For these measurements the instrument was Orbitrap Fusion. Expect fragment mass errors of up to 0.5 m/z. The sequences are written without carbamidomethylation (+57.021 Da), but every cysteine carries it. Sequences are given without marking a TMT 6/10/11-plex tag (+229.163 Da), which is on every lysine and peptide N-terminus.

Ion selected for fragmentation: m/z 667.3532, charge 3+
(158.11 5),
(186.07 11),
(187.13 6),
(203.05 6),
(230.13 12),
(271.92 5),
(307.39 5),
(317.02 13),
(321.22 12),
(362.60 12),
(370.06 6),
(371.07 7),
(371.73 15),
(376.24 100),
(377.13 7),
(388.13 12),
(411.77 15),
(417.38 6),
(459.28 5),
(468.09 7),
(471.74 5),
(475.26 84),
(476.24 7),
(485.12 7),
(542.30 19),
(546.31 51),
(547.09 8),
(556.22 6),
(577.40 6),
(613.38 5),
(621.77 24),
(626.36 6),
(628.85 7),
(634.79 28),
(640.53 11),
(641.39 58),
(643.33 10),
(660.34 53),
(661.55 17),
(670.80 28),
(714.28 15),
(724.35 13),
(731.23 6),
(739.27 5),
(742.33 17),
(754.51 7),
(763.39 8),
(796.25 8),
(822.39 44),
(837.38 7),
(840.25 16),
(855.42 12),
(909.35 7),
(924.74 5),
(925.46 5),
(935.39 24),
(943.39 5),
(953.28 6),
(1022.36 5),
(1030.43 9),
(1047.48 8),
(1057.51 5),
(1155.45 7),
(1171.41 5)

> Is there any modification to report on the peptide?
Yes. Modification entry: phosphorylation on T3.

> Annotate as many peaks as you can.
376.24	y1 +K
475.26	y2 +V
546.31	y3 +A
660.34	y4 +N
1047.48	y8
459.28	b2 +TQ
230.13	b2^2
739.27	b4 +T[Phospho]V
840.25	b5 +T
953.28	b6 +I
1155.45	b8 +SD
670.80	b10^2 +NA
763.39	b12^2 +NA
643.33	y4-17
943.39	y7-17
1030.43	y8-17
542.30	b3-98
641.39	b4-98
742.33	b5-98
822.39	b5-18
371.73	b5-98^2
855.42	b6-98
935.39	b6-18
1057.51	b8-98
626.36	b9-18^2
621.77	b10-98^2
925.46	a6
714.28	b12-98^2 or y5-17
634.79	p-98^3
377.13	y1 iso1
476.24	y2 iso1

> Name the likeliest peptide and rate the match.
TQT[Phospho]VTISDNANAVK
Estimated probability: 90%
Other contenders: T[Phospho]QTVTISDNANAVK - 5%
Too few site-determining ions to place the modification firmly.

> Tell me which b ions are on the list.
b2, b4, b5, b6, b8, b10 and b12.